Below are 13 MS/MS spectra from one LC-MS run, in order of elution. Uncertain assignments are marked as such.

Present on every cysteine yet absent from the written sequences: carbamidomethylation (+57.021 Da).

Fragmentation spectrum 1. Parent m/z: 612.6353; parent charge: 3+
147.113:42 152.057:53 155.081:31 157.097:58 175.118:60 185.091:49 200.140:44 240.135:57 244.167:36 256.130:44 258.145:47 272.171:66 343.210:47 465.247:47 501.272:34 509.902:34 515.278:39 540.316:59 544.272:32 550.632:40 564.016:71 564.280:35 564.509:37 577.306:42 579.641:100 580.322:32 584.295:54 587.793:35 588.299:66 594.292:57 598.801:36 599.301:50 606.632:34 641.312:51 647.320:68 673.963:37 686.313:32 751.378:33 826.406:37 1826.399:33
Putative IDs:
1. SPAEAKS(ph)PATVKSPGEAK picked at isotope +1 (confidence 0.45)
2. SPAEAKSPAT(ph)VKSPGEAK picked at isotope +1 (confidence 0.20)
The doubt is over which residue is modified.
Ion assignments (first sequence):
147.113	y1
157.097	a2
185.091	b2
200.140	y2-18
256.130	b3
501.272	y5
577.306	y12-98(2+)
579.641	precursor-98(3+)
584.295	b6
588.299	y6
606.632	precursor-17(3+)

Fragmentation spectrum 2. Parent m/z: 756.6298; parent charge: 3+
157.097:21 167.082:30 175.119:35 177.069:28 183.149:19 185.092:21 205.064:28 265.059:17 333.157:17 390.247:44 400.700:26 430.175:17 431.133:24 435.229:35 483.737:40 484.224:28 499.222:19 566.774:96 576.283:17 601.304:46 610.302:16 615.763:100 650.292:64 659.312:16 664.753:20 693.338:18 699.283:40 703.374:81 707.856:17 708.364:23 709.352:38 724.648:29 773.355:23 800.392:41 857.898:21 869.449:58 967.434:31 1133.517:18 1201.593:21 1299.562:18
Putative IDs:
1. M(ox)GPSSSPIPS(ph)PS(ph)PS(ph)PTDSKR (confidence 0.90)
Modified residues: oxidation on M1, phosphorylation on S10, phosphorylation on S12 and phosphorylation on S14 | Chemical formula: C84H141N24O41P3S
Ion assignments:
175.119	y1
177.069	a2
205.064	b2
390.247	y3
435.229	y8-98(2+)
484.224	y8(2+)
699.283	y12-98(2+)
703.374	y6
709.352	b8-64
773.355	b8
869.449	y8-98
967.434	y8
1133.517	y10-98

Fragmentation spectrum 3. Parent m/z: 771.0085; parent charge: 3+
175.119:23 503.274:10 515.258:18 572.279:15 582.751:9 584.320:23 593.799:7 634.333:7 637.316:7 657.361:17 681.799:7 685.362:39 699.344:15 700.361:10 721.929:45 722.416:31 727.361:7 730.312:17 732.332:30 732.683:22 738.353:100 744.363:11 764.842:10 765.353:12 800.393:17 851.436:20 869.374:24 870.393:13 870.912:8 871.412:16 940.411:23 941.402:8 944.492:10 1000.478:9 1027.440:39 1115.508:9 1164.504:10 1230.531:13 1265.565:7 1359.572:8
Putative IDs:
1. GS(ph)RVN(deam)GLPSPTHSAHCSFYR (confidence 0.90)
Modified residues: phosphorylation on S2 and deamidation on N5 | Chemical formula: C95H144N31O33PS
Ion assignments:
175.119	y1
572.279	y4
582.751	y9(2+)
593.799	b12-98(2+)
637.316	b13-98(2+)
681.799	y11(2+)
738.353	precursor-98(3+)
764.842	y13-18(2+)
851.436	b9-98
869.374	y6
940.411	y7
1027.440	y8
1164.504	y9
1265.565	y10

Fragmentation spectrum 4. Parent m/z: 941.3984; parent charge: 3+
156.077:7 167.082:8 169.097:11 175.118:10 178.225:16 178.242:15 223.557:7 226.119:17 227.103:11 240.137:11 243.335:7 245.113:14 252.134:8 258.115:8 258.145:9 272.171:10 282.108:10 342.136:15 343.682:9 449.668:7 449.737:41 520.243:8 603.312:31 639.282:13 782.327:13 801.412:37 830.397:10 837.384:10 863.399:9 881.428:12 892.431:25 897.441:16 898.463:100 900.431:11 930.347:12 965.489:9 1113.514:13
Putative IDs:
1. SSPSSSLS(ph)PGSGGTDSDSSYPPTPTTER picked at isotope +1 (confidence 0.15)
2. SS(ph)PSSSLSPGSGGTDSDSSYPPTPTTER picked at isotope +1 (confidence 0.15)
The doubt is over which residue is modified.
Ion assignments (first sequence):
175.118	y1
343.682	y6-18(2+)
449.737	y8(2+)
603.312	y5
801.412	y7
881.428	y8-17
898.463	y8

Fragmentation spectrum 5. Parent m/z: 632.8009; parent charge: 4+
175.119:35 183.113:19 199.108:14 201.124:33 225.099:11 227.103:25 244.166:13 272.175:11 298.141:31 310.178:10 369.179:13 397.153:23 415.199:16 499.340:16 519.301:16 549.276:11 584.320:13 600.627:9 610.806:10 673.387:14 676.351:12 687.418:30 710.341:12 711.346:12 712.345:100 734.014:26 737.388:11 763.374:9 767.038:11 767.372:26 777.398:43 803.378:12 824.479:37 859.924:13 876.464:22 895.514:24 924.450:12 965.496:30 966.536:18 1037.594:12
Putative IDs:
1. EVVAGSHELGQDYEHVTMLQER picked at isotope +1 (confidence 0.85)
Modified residues: none | Chemical formula: C107H167N31O38S
Ion assignments:
175.119	y1
201.124	a2
310.178	b3-18
415.199	y3-17
676.351	y5
710.341	y18(3+)
734.014	y19(3+)
767.038	y20(3+)
767.372	y20(3+)+i
777.398	y6
803.378	y13(2+)
859.924	y14(2+)
876.464	y7
924.450	y15(2+)

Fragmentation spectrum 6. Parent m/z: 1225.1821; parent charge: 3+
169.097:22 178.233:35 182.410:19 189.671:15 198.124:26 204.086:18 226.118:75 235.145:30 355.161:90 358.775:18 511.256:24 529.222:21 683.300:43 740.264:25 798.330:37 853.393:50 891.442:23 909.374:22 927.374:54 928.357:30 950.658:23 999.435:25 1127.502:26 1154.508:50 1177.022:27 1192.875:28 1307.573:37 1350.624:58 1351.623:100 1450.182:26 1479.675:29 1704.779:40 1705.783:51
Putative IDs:
1. YVS(ph)SDGTEKEEVTM(ox)QGMPQEPVNIEDGDNYSK picked at isotope +1 (confidence 0.30)
2. YVSS(ph)DGTEKEEVTM(ox)QGMPQEPVNIEDGDNYSK picked at isotope +1 (confidence 0.30)
3. YVSSDGTEKEEVT(ph)M(ox)QGMPQEPVNIEDGDNYSK picked at isotope +1 (confidence 0.15)
4. YVSSDGT(ph)EKEEVTM(ox)QGMPQEPVNIEDGDNYSK picked at isotope +1 (confidence 0.15)
The doubt is over which residue is modified.
Ion assignments (first sequence):
235.145	a2
355.161	PQE internal
511.256	y4
683.300	y6
798.330	y7
909.374	y8-18
927.374	y8
1154.508	y10
1350.624	y12
1351.623	y12+i
1479.675	y13
1704.779	y15
1705.783	y15+i

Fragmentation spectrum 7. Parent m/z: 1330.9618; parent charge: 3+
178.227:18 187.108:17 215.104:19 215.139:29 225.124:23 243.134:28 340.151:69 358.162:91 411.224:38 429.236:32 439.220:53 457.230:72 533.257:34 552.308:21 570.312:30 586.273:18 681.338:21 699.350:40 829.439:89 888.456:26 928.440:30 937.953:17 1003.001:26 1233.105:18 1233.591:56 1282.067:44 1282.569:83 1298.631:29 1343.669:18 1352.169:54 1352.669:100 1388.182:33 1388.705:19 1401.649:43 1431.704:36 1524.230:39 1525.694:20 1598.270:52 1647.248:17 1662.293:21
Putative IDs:
1. EIDVLEFGESAPAASKEN(deam)SAAPSPGRPQS(ph)ASPAKEEQK (confidence 0.90)
Modified residues: deamidation on N18 and phosphorylation on S29 | Chemical formula: C166H265N46O66P
Ion assignments:
187.108	DV-28 internal
215.104	DV internal
215.139	a2
225.124	b2-18
243.134	b2
340.151	b3-18
358.162	b3
429.236	a4
439.220	b4-18
457.230	b4
533.257	y4
552.308	b5-18
570.312	b5
681.338	b6-18
699.350	b6
829.439	y7
888.456	y17-98(2+)
928.440	y17-18(2+)
1003.001	y20-98(2+)
1282.569	y11
1352.169	y27-98(2+)
1352.669	y27-98(2+)+i
1524.230	y31-98(2+)
1662.293	y33-98(2+)

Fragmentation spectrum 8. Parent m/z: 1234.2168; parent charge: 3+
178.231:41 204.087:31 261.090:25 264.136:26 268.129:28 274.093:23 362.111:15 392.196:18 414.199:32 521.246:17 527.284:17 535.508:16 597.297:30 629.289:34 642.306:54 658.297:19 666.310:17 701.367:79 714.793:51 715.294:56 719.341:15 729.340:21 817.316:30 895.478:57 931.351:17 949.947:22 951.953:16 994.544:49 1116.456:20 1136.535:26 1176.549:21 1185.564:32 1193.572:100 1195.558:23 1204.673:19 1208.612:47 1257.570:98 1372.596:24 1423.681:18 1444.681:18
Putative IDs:
1. MEPPS(ph)PTQEGGPSQNALPSTQLDPGGGLM(ox)AHEGGMK picked at isotope +1 (confidence 0.35)
2. MEPPSPTQEGGPS(ph)QNALPSTQLDPGGGLM(ox)AHEGGMK picked at isotope +1 (confidence 0.10)
3. MEPPSPT(ph)QEGGPSQNALPSTQLDPGGGLM(ox)AHEGGMK picked at isotope +1 (confidence 0.05)
The doubt is over which residue is modified.
Ion assignments (first sequence):
261.090	b2
362.111	PPS(ph) internal
392.196	y4
414.199	PSTQ internal
527.284	PSTQL internal
629.289	y13(2+)
642.306	PSTQLD internal
658.297	y6
729.340	y7
949.947	y19(2+)
1193.572	y13-64
1257.570	y13
1372.596	y14

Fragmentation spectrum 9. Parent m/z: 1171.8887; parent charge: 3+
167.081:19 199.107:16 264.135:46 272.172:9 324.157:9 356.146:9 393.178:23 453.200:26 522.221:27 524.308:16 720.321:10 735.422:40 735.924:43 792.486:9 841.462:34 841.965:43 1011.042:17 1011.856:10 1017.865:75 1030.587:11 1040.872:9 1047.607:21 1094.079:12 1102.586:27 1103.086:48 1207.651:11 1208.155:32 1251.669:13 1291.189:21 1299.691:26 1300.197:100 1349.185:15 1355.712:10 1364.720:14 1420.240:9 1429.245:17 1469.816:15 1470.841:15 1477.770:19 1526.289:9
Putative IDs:
1. TPSPPEEPSPLPS(ph)PT(ph)ASPN(deam)HTLAPASPAPVRPR (confidence 0.50)
Ion assignments:
199.107	b2
272.172	y2
524.308	y10(2+)
720.321	b7-18
735.422	y14(2+)
735.924	y14(2+)+i
792.486	y7
841.462	y16(2+)
841.965	y16(2+)+i
1030.587	y10-17
1047.607	y10

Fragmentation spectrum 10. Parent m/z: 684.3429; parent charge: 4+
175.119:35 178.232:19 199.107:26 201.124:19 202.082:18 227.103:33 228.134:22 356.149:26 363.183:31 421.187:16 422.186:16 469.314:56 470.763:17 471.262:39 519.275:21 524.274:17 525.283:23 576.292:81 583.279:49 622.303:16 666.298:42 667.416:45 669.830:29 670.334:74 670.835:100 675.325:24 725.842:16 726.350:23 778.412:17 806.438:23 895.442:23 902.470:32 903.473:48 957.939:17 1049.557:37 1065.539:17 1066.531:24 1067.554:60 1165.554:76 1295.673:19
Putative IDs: unknown

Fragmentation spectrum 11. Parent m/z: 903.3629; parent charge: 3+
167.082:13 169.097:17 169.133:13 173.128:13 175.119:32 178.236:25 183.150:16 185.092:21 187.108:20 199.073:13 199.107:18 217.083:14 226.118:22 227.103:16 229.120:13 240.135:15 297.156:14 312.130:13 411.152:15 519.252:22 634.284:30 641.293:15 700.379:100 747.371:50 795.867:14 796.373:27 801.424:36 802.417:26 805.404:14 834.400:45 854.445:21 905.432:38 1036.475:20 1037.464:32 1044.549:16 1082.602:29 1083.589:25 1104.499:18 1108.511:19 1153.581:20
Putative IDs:
1. TNS(ph)EQVDEDADVDTAMASLDEQSR picked at isotope +2 (confidence 0.30)
2. TN(deam)SEQVDEDADVDT(ph)AMASLDEQSR picked at isotope +1 (confidence 0.30)
3. TNSEQVDEDADVDT(ph)AMASLDEQSR picked at isotope +2 (confidence 0.20)
4. T(ph)NSEQVDEDADVDTAMASLDEQSR picked at isotope +2 (confidence 0.10)
Ion assignments (first sequence):
175.119	y1
199.073	b2-17
519.252	y4
634.284	y5
641.293	b6-98
747.371	y6
795.867	y15-18(2+)
796.373	y15-18(2+)+i
834.400	y7
905.432	y8
1036.475	y9

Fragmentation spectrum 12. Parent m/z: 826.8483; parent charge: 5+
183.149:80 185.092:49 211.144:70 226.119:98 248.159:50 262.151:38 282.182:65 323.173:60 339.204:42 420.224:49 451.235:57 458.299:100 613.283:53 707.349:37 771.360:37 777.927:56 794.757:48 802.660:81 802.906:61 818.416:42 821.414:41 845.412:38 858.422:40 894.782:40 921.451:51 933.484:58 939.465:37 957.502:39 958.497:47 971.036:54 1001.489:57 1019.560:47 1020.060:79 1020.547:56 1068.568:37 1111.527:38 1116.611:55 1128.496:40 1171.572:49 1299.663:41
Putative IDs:
1. TAPLAPLQNGPSLASKPSS(ph)PPPPQQFVVQHSLFATPITK picked at isotope +1 (confidence 0.20)
2. TAPLAPLQNGPS(ph)LASKPSSPPPPQQFVVQHSLFATPITK picked at isotope +1 (confidence 0.10)
3. TAPLAPLQNGPSLAS(ph)KPSSPPPPQQFVVQHSLFATPITK picked at isotope +1 (confidence 0.05)
The doubt is over which residue is modified.
Ion assignments (first sequence):
248.159	y2
458.299	y4
933.484	y25(3+)
971.036	y17(2+)
1019.560	y18(2+)
1020.060	y18(2+)+i
1116.611	y20(2+)

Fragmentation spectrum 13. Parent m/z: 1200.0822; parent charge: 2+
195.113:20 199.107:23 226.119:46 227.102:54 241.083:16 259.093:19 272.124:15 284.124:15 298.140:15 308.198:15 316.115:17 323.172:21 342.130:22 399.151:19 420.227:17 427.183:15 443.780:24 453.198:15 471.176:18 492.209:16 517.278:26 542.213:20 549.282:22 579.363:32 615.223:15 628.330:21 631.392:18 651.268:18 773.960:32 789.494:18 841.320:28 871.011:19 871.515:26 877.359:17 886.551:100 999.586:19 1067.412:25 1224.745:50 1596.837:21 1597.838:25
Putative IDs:
1. NTFEVIPVTSSGS(ph)PVGDVPFIR picked at isotope +1 (confidence 0.45)
2. NTFEVIPVTSS(ph)GSPVGDVPFIR picked at isotope +1 (confidence 0.05)
The doubt is over which residue is modified.
Ion assignments (first sequence):
492.209	b4
631.392	y5
1596.837	y16-98
1597.838	y16-98+i

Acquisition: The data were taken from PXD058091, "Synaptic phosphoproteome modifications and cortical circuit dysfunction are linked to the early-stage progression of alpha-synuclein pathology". Material from Mus musculus was analysed. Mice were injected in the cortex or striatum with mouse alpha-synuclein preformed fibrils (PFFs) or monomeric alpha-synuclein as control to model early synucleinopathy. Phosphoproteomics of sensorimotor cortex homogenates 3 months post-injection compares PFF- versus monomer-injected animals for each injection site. Cortex homogenized in ammonium bicarbonate with inhibitors, acetone precipitated, reduced/alkylated (iodoethanol), barocycler trypsin digestion, C18 desalting, PolyMAC phosphopeptide enrichment; nanoLC C18 160-min gradient, Orbitrap Fusion Lumos DDA HCD. Sample conditions: strain: C57; material: sensorimotor cortex homogenate; treatment: monomeric alpha-synuclein (control); time: 3 months post-injection; extract: phosphopeptide enrichment (PolyMAC). Digestion was done with trypsin. The peptide ions were fragmented by HCD; the mass spectrometer was Orbitrap Fusion Lumos.